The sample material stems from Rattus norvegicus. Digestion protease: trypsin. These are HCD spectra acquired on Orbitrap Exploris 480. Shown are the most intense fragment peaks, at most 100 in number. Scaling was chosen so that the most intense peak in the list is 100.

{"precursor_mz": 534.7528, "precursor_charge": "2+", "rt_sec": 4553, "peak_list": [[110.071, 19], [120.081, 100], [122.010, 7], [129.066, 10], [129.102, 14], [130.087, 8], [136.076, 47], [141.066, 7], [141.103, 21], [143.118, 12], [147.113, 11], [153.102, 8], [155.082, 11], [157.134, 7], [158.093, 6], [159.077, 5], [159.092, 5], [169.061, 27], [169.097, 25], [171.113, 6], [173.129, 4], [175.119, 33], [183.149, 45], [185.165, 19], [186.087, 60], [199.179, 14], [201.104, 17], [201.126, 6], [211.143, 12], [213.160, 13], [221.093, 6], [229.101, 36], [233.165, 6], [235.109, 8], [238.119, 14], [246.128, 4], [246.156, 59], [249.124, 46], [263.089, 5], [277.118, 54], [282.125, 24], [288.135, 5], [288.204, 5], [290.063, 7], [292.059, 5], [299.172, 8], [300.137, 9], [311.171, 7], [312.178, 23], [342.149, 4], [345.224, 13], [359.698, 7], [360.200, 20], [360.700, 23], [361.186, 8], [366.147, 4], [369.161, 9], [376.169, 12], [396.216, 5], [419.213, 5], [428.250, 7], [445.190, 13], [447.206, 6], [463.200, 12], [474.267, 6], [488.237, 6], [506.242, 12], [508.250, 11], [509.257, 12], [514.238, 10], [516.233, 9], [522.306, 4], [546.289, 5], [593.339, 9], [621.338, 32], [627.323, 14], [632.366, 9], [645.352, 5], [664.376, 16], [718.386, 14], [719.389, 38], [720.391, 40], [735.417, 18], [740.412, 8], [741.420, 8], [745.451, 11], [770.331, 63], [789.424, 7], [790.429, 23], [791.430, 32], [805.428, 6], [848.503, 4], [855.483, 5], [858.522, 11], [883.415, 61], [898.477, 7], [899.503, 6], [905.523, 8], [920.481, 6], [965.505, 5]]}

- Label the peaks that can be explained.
  Imm-F = 120.081, a2 = 158.093, b2-NH3 = 169.061, y1 = 175.119, b2 = 186.087, y2 = 288.204, b3 = 299.172, y5²⁺ = 311.171, y3 = 345.224, y4 = 474.267, y8²⁺ = 506.242, y5 = 621.338, y6 = 770.331, y7 = 883.415

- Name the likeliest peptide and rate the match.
  GQLC(+45.99)FEGLR 99%

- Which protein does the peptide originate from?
  Plectin (Plec, P30427), residues 3110 to 3118 (shared; other genes: 1).

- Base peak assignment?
  The peak at m/z 120.081 belongs to Imm-F, i.e. the immonium ion of phenylalanine.